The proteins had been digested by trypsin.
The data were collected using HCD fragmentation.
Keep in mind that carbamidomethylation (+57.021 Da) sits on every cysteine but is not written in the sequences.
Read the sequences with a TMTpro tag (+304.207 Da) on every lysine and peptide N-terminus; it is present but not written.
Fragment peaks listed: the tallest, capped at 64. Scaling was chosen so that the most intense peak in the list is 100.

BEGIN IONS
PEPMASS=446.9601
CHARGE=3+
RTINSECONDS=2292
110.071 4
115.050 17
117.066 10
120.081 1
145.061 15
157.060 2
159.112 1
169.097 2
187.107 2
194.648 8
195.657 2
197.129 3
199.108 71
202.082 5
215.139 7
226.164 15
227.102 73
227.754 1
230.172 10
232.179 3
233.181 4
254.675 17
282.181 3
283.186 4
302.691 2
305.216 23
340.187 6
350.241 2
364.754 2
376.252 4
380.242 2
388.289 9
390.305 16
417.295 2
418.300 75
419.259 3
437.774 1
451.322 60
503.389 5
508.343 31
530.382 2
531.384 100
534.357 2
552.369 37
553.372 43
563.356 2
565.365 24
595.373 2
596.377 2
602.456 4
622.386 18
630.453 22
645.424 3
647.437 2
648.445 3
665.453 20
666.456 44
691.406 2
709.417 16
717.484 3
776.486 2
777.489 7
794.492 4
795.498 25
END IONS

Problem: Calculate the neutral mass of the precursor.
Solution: The neutral mass is 1337.858 Da, from (m/z − 1.00728) × 3.

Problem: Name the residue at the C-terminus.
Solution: Lysine, written K.

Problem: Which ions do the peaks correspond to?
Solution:
m/z 451.322: y1 +K
m/z 226.164: y1(2+)
m/z 508.343: y2 +G
m/z 254.675: y2(2+)
m/z 565.365: y3 +G
m/z 283.186: y3(2+)
m/z 622.386: y4 +G
m/z 709.417: y5 +S
m/z 418.300: b1 +I
m/z 531.384: b2 +L
m/z 630.453: b3 +V
m/z 717.484: b4 +S
m/z 691.406: y5-H2O
m/z 390.305: a1
m/z 503.389: a2
m/z 602.456: a3
m/z 115.050: internal-GG
m/z 117.066: internal-SG-CO
m/z 145.061: internal-SG
m/z 159.112: internal-VS-CO
m/z 169.097: internal-VS-H2O
m/z 187.107: internal-VS
m/z 202.082: internal-SGG
m/z 305.216: tag ion

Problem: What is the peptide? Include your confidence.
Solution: {"ILVSGGGK": 0.99}

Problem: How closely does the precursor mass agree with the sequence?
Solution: Error +4.2 ppm vs. calculated m/z 446.9582.

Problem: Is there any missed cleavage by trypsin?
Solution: Count: 0.

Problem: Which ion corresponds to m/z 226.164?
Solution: The ion observed at m/z 226.164 is y1(2+). It represents the last residue (K), charge 2+.